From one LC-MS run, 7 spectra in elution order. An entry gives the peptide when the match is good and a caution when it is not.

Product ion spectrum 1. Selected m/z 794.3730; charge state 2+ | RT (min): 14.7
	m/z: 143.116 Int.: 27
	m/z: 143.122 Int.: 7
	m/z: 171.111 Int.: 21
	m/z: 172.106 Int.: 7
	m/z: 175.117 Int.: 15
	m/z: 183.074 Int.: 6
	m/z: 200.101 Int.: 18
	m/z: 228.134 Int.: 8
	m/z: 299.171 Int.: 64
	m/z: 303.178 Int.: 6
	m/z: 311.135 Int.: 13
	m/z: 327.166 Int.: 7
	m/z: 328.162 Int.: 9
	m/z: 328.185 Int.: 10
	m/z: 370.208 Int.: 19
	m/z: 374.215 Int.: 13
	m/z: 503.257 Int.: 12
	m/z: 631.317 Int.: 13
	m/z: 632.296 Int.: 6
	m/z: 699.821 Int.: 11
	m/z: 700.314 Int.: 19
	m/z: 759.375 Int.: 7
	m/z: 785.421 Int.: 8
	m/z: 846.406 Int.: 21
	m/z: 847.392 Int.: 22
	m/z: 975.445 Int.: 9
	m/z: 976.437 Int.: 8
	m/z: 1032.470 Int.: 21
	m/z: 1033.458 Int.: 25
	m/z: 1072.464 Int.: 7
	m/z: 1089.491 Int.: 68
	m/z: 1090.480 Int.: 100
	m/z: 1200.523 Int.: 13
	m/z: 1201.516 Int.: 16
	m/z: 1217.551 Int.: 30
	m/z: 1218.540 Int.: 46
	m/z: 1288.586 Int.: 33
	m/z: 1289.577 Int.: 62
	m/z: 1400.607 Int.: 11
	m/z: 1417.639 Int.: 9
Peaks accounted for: {"175.117": "y1 +R", "303.178": "y2 +Q", "374.215": "y3 +A", "503.257": "y4 +E", "631.317": "y5 +Q", "759.375": "y6 +Q", "846.406": "y7 +S", "975.445": "y8 +E", "1032.470": "y9 +G", "1089.491": "y10 +G", "1218.540": "y11 +Q(deam)", "1289.577": "y12 +A", "1417.639": "y13 +Q", "171.111": "b2 +AV", "299.171": "b3 +Q", "370.208": "b4 +A", "1072.464": "y10-NH3", "1200.523": "y11-H2O", "1201.516": "y11-NH3", "1400.607": "y13-NH3", "700.314": "y13-H2O++", "143.116": "a2", "172.106": "int QA-CO", "200.101": "int QA", "228.134": "int VQ"}
Likeliest peptide: AVQAQ(deam)GGESQQEAQR
Confidence: 95%
Observed mass: 1586.731 Da
Residues the ladder does not order: A1-V2

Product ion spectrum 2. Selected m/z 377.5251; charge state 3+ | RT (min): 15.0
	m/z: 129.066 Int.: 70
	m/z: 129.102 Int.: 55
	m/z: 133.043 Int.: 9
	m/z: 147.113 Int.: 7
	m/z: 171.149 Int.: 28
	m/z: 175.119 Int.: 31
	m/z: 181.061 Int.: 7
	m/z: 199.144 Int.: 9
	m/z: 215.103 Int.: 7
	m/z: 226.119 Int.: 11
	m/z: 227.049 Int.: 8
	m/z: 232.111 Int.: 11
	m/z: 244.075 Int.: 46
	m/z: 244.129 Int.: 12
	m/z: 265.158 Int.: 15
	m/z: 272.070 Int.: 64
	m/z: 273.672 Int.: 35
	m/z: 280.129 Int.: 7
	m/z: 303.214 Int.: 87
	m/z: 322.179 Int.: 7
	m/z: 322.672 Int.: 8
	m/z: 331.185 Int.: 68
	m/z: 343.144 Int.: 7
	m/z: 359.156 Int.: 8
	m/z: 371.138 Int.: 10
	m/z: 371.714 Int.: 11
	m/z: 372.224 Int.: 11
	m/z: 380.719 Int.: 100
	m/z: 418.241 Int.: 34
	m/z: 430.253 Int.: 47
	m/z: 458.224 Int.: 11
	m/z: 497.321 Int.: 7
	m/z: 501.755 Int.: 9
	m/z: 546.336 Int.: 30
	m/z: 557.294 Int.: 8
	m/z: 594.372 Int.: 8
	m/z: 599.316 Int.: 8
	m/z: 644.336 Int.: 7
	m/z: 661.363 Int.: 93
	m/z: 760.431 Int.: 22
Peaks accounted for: {"175.119": "y1 +R", "303.214": "y2 +K", "418.241": "y3 +D", "546.336": "y4 +K", "273.672": "y4++", "661.363": "y5 +D", "331.185": "y5++", "760.431": "y6 +V", "380.719": "y6++", "430.253": "y7++ +V", "272.070": "b2 +(pyro)-QC(cam)", "371.138": "b3 +V", "265.158": "y4-NH3++", "644.336": "y5-NH3", "322.179": "y5-H2O++", "322.672": "y5-NH3++", "371.714": "y6-H2O++", "501.755": "y8-NH3++", "244.075": "a2", "343.144": "a3", "171.149": "int VV-CO", "199.144": "int VV", "215.103": "int VD", "244.129": "int DK", "359.156": "int DKD", "372.224": "int KDK", "458.224": "int VDKD", "133.043": "immonium C(cam)"}
Likeliest peptide: (pyro)-QC(cam)VVDKDKR
Confidence: 99%
Observed mass: 1129.553 Da
Residues the ladder does not order: Q1-C2

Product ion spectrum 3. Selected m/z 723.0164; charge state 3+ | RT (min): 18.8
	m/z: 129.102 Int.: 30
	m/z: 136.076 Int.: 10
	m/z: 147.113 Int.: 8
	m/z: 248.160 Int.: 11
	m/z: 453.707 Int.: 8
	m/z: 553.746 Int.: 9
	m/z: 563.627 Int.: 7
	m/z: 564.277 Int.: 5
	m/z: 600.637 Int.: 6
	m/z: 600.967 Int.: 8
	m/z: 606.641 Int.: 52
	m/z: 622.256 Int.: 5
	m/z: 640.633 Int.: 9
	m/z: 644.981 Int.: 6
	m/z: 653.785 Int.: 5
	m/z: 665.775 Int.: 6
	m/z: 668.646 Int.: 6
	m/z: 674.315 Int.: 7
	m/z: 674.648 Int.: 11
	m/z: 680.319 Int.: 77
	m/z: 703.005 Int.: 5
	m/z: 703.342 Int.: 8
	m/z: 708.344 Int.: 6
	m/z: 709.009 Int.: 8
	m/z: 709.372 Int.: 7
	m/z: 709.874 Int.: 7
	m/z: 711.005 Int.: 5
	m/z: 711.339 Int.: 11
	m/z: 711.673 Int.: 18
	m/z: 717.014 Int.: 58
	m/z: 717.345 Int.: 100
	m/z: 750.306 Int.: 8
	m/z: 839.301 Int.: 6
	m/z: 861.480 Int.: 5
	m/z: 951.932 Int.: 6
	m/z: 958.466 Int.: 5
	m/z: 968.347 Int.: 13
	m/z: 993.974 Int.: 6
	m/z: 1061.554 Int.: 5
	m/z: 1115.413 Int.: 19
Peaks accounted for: {"147.113": "y1 +K", "248.160": "y2 +T", "861.480": "y7", "1061.554": "y9 +AE", "709.372": "y12++ +RAE", "606.641": "y15+++ +ERD", "644.981": "y16+++ +D", "750.306": "b6", "453.707": "b7++ +R", "553.746": "b9++ +AE", "653.785": "b11++ +AE", "129.102": "y1-H2O", "958.466": "y16-NH3++", "993.974": "y17-NH3++", "951.932": "b16-NH3++", "717.014": "precursor-H2O+++", "717.345": "precursor-NH3+++", "136.076": "immonium Y", "709.874": "y12++ isotope"}
Likeliest peptide: YADERDRAEAEAREKETK
Confidence: 90%
Observed mass: 2166.027 Da
Residues the ladder does not order: Y1-A2, E4-D6, A8-E9, A10-E11, A12-E16

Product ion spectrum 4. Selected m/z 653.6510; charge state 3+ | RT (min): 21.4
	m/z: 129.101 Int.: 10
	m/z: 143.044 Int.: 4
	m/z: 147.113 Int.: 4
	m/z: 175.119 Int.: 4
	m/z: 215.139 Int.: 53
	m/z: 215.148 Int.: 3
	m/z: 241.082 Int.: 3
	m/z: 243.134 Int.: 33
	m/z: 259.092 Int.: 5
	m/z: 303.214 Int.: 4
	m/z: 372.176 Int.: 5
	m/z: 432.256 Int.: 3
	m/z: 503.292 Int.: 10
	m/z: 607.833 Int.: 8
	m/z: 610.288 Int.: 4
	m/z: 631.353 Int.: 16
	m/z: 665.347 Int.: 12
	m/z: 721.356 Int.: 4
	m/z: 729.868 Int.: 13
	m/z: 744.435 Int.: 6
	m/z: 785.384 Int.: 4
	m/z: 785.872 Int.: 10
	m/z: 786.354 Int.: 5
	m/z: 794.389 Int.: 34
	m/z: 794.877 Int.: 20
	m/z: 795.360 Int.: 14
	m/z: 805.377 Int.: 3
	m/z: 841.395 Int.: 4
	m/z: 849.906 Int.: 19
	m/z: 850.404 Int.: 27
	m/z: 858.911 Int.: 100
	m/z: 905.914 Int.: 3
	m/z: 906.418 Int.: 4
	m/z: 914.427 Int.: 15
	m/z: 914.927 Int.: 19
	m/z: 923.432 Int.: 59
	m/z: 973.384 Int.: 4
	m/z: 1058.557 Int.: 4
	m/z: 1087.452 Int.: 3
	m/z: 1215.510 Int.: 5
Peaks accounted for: {"147.113": "y1 +K", "303.214": "y2 +R", "432.256": "y3 +E", "503.292": "y4 +A", "631.353": "y5 +Q", "744.435": "y6 +L", "1058.557": "y9 +GQ(deam)Q", "607.833": "y10++ +R", "665.347": "y11++ +D", "729.868": "y12++ +E", "794.389": "y13++ +E", "858.911": "y14++ +E", "923.432": "y15++ +E", "243.134": "b2 +LE", "372.176": "b3 +E", "1087.452": "b9", "1215.510": "b10 +Q", "129.101": "y1-H2O", "721.356": "y12-NH3++", "785.384": "y13-H2O++", "785.872": "y13-NH3++", "849.906": "y14-H2O++", "850.404": "y14-NH3++", "914.427": "y15-H2O++", "914.927": "y15-NH3++", "215.139": "a2", "241.082": "int EE-H2O", "259.092": "int EE"}
Likeliest peptide: LEEEEDRGQ(deam)QLQAERK
Confidence: 90%
Not ruled out: LEEEEDRGQQ(deam)LQAERK, 10%
Localization is not certain.
Observed mass: 1957.931 Da
Residues the ladder does not order: G8-Q9

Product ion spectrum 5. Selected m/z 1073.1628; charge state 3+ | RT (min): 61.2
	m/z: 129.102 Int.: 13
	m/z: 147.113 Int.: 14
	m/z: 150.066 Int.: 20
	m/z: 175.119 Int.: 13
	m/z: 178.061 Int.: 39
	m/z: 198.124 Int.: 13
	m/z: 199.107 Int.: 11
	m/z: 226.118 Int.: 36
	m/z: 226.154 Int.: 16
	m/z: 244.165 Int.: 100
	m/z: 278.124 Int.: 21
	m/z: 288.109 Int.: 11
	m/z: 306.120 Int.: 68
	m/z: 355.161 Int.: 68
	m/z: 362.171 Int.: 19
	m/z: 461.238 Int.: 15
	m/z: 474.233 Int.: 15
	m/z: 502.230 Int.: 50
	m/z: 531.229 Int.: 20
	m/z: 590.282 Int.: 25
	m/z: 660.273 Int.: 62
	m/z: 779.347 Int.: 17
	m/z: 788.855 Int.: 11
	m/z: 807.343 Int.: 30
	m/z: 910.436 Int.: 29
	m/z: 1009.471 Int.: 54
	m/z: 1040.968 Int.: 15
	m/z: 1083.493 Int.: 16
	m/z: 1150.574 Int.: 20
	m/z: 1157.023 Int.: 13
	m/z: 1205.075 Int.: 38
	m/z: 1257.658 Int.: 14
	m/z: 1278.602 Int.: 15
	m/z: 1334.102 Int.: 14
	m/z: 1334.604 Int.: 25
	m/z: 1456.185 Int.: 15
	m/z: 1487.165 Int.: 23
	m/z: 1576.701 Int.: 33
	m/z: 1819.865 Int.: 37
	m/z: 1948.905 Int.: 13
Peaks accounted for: {"147.113": "y1 +K", "244.165": "y2 +P", "1150.574": "y9", "1819.865": "y15", "910.436": "y15++", "1948.905": "y16 +E", "1205.075": "y20++", "1278.602": "y21++ +F", "129.102": "y1-H2O", "226.154": "y2-H2O", "1334.604": "y22-NH3++", "355.161": "int PQE", "362.171": "int PTY", "461.238": "int PTYV", "502.230": "int PQEF", "590.282": "int PTYVE"}
Likeliest peptide: (ac)-HQPQEFPTYVEPTNDEIC(cam)EAFRKDPK
Confidence: 90%
Observed mass: 3216.467 Da
Residues the ladder does not order: H1-E5, P7-V10, P12-I17, C18-D24

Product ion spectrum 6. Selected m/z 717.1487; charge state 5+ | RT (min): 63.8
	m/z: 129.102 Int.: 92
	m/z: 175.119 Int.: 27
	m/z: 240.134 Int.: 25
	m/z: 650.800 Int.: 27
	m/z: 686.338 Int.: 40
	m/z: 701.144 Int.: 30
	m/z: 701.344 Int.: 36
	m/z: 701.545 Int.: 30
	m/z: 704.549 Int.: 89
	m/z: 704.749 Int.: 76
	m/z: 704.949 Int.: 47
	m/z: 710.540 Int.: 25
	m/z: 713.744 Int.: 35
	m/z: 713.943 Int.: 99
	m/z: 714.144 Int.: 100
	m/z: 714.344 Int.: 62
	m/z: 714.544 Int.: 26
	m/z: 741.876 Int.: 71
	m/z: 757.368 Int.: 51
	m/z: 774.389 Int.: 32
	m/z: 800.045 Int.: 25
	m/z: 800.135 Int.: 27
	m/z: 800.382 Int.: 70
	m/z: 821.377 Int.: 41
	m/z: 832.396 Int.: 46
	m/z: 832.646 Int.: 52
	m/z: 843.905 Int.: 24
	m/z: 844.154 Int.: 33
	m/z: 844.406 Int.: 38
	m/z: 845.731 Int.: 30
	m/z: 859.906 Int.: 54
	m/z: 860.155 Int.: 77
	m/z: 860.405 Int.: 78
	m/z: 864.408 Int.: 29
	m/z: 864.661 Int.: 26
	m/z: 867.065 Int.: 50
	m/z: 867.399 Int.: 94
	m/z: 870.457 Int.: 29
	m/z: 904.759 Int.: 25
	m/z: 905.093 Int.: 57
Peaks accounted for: {"175.119": "y1 +R", "686.338": "y17+++", "821.377": "y20+++ +EM(ox)E", "867.065": "y21+++ +H", "904.759": "y22+++ +L", "757.368": "b6", "870.457": "b7 +I", "240.134": "b2-NH3", "713.744": "precursor-NH3^5", "713.943": "precursor-NH3^5 isotope", "714.144": "precursor-NH3^5 2nd isotope", "714.344": "precursor-NH3^5 3rd isotope", "867.399": "y21+++ isotope", "905.093": "y22+++ isotope"}
Likeliest peptide: KQELEEILHEM(ox)EARLEEEEDRGQQLQAER
Confidence: 60%
Observed mass: 3580.707 Da

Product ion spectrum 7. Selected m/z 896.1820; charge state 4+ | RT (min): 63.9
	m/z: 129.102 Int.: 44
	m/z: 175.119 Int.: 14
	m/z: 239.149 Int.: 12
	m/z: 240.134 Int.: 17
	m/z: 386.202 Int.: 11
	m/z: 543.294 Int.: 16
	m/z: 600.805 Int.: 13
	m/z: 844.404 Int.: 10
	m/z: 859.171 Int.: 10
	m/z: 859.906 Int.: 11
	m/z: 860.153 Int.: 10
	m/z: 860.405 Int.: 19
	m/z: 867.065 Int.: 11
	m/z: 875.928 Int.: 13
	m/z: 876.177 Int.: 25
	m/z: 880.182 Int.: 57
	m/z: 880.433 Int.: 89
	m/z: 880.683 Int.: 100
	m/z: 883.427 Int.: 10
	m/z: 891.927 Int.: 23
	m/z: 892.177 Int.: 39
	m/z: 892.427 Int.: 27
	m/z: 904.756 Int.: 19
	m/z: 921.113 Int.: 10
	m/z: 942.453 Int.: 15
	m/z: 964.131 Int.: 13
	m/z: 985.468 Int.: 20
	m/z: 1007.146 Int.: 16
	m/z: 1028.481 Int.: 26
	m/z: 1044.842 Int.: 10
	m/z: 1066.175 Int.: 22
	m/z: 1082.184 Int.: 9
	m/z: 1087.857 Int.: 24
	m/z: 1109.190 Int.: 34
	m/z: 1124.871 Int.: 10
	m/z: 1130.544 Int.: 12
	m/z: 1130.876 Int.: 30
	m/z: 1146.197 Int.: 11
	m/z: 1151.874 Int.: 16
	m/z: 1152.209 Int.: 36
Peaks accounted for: {"175.119": "y1 +R", "543.294": "y9++", "600.805": "y10++ +D", "867.065": "y21+++", "904.756": "y22+++ +L", "942.453": "y23+++ +I", "985.468": "y24+++ +E", "1028.481": "y25+++ +E", "1066.175": "y26+++ +L", "1109.190": "y27+++ +E", "1151.874": "y28+++ +Q", "386.202": "b3 +KQE", "239.149": "b2-H2O", "240.134": "b2-NH3", "880.182": "precursor-CH4SO++++", "891.927": "precursor-NH3++++", "880.433": "precursor-CH4SO++++ isotope", "880.683": "precursor-CH4SO++++ 2nd isotope", "892.177": "precursor-NH3++++ isotope", "892.427": "precursor-NH3++++ 2nd isotope", "1152.209": "y28+++ isotope"}
Likeliest peptide: KQELEEILHEM(ox)EARLEEEEDRGQQLQAER
Confidence: 90%
Observed mass: 3580.699 Da
Residues the ladder does not order: H9-E19, R21-E28

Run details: The sample comes from Homo sapiens. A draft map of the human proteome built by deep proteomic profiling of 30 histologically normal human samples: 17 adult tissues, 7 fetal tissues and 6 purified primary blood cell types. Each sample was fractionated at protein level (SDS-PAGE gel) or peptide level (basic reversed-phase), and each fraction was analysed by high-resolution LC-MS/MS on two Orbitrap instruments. Sample details: clinical group: histologically normal; time: fetal; material: gut; extract: basic reversed-phase peptide fractionation; method: basic reversed-phase fractionation, LTQ Orbitrap Elite; fraction: 03. Digestion protease: trypsin. The spectra were recorded with HCD fragmentation.